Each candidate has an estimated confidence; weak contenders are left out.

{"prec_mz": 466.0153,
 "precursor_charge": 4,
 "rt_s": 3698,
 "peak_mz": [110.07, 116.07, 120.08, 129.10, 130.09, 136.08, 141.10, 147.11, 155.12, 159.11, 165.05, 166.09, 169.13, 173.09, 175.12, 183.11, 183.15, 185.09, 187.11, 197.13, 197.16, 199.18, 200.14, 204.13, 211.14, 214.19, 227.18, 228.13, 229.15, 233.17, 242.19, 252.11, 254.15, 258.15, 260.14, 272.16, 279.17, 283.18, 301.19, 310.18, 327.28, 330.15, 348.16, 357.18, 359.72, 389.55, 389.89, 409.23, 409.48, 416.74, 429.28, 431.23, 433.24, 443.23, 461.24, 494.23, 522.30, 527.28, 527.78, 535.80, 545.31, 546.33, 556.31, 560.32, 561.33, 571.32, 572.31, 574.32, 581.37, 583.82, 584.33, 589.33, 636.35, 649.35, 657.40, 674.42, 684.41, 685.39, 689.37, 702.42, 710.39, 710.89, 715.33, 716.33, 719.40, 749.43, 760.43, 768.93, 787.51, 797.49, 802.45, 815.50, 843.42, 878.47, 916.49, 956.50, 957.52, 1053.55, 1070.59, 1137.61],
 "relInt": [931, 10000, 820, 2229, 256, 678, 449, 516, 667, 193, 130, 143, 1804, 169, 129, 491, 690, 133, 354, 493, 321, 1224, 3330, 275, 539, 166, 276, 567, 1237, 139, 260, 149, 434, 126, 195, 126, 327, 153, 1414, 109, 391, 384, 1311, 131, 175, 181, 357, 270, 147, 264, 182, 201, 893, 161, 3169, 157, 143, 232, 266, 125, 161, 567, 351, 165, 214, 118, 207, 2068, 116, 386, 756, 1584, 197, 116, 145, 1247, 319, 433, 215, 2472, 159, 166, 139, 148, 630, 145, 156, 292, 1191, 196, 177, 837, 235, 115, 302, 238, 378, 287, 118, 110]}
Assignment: NIPVGTLIHNIEMKPGK, probability 0.50; or NIPVGTLLHNIEMKPGK, probability 0.50
Mass alone cannot separate the I and L versions.
Interpreted peaks (top candidate): 200.14: a2; 129.10: y1-H2O; 301.19: y3; 110.07: immonium H; 719.40: y13(2+); 228.13: b2; 147.11: y1; 583.82: y10(2+); 187.11: y2-NH3; 916.49: y8; 768.93: y14(2+); 1053.55: y9; 204.13: y2; 409.23: y15(4+); 527.78: y9(2+) M+1; 130.09: y1-NH3; 527.28: y9(2+); 689.37: y6; 572.31: b16(3+); 429.28: y4; 389.55: y10(3+); 802.45: y7; 710.89: y13-NH3(2+); 560.32: y5; 545.31: y15(3+); 710.39: y13-H2O(2+); 760.43: y14-NH3(2+); 283.18: y3-H2O; 409.48: y15(4+) M+1

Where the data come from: The digestion used trypsin. Which instrument and fragmentation? Orbitrap Exploris 480 and HCD.